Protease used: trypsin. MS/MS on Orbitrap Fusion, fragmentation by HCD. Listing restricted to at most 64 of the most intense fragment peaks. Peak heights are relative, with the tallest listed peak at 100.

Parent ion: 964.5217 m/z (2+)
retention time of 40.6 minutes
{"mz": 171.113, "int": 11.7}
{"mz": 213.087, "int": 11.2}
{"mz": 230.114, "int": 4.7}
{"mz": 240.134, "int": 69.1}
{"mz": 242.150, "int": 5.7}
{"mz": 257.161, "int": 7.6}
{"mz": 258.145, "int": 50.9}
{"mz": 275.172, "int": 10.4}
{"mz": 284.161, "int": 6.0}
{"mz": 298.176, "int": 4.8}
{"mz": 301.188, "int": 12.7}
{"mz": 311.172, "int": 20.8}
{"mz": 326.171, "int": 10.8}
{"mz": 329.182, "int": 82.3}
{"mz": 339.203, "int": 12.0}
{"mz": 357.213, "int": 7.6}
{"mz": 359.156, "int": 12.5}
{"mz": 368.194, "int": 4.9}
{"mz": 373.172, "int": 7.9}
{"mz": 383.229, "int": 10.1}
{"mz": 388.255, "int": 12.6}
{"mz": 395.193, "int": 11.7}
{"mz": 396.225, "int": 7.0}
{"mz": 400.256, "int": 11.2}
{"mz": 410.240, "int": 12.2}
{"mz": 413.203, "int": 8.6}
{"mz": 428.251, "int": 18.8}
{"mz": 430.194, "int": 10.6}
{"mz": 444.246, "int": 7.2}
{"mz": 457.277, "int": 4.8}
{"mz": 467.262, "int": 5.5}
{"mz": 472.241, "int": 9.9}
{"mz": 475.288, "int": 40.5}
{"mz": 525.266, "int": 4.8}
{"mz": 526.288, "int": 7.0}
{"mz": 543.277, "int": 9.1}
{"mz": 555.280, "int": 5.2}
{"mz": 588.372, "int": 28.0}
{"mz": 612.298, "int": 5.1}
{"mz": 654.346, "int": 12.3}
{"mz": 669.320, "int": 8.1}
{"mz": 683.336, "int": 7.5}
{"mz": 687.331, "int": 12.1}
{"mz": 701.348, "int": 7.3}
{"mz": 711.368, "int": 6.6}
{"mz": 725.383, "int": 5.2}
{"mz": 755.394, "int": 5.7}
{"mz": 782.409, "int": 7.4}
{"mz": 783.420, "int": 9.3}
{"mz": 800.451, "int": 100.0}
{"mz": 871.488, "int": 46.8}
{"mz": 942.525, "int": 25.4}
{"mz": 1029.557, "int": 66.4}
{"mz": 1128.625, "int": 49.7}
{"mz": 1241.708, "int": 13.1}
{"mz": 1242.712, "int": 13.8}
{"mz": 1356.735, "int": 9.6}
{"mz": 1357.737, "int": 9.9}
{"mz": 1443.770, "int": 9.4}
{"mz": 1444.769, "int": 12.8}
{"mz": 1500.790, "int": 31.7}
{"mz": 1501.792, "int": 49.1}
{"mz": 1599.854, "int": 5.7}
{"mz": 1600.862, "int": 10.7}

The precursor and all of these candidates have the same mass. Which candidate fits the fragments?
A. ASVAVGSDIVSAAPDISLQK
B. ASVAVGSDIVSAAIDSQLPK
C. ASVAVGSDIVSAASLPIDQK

Pick A, ASVAVGSDIVSAAPDISLQK. The counts of b and y ions that match are 18 for A, 14 for B and 15 for C.

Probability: 0.99
Assigned peaks:
y7 800.451
b4 329.182
b3-H2O 240.134
y10 1029.557
b3 258.145
y11 1128.625
y15 13C 1501.792
y8 871.488
y4 475.288
y15 1500.790
y5 588.372
y9 942.525
b4-H2O 311.172
b5 428.251
y12 13C 1242.712
y12 1241.708
y14 13C 1444.769
a4 301.188
y3 388.255
internal VGSD 359.156
internal PDISLQ 654.346
b5-H2O 410.240
b8 687.331
internal VA 171.113
a5 400.256
internal PD 213.087
internal PDI 326.171
y16 13C 1600.862
y2 275.172
y13 13C 1357.737
y13 1356.735
y14 1443.770
y7-NH3 783.420
internal PDIS 413.203
b8-H2O 669.320
internal GSDI 373.172
internal SVAV 357.213
y2-H2O 257.161
b9-H2O 782.409
internal PDISL 526.288
y16 1599.854
internal LQ 242.150
b6-H2O 467.262
y4-H2O 457.277
internal SAA 230.114